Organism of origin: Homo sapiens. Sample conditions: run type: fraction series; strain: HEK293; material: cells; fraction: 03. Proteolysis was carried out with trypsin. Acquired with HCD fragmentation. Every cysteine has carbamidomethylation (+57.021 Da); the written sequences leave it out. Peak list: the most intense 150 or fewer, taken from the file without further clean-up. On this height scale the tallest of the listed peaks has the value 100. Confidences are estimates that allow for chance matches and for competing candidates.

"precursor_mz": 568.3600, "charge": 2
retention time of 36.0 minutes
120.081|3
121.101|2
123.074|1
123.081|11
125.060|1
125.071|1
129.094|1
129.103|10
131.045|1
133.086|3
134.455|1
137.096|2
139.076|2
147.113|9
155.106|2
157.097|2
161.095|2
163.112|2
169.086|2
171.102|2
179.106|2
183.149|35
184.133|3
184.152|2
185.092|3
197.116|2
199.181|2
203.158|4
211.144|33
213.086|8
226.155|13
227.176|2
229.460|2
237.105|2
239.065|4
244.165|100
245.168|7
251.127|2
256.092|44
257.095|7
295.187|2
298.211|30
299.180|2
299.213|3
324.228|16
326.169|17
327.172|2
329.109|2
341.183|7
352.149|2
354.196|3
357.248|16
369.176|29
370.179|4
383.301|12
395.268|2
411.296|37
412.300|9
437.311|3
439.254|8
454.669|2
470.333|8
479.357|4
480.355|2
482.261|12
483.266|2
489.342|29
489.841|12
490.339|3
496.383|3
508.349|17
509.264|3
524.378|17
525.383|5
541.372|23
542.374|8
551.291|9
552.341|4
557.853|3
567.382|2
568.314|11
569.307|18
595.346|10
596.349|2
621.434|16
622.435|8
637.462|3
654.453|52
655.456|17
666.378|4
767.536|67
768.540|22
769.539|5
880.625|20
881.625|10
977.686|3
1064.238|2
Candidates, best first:
#1 [Carbamyl]-DPLLLAIIPK	firm, 99%
Mods: carbamylation on the N-terminus
Molecular formula: C54H94N12O14
Calculated mass: 1134.7012 Da
Matched intensity: 79%
Backbone bonds with an ion: 9 of 9
Taxon: Homo sapiens
Observed mass: 1134.705 Da
Fragment annotation: 147.113: y_1; 244.165: y_2; 357.248: y_3; 470.333: y_4; 541.372: y_5; 654.453: y_6; 767.536: y_7; 880.625: y_8; 977.686: y_9; 489.342: y_9^2; 256.092: b_2; 369.176: b_3; 482.261: b_4; 595.346: b_5; 666.378: b_6; 129.103: y_1-H2O; 226.155: y_2-H2O; 131.045: a_1; 341.183: a_3; 183.149: int(PL-CO); 199.181: int(LL-CO); 211.144: int(PL); 227.176: int(LL); 298.211: int(LLA); 324.228: int(PLL); 395.268: int(AIIP); 411.296: int(LLLA); 437.311: int(PLLL); 508.349: int(PLLLA); 621.434: int(PLLLAI); 184.152: int(PL-CO) iso1; 245.168: y_2 iso1; 257.095: b_2 iso1; 299.213: int(LLA) iso1; 370.179: b_3 iso1; 412.300: int(LLLA) iso1; 483.266: b_4 iso1; 489.841: y_9^2 iso1; 490.339: y_9^2 iso2; 542.374: y_5 iso1; 596.349: b_5 iso1; 622.435: int(PLLLAI) iso1; 655.456: y_6 iso1; 768.540: y_7 iso1; 769.539: y_7 iso2; 881.625: y_8 iso1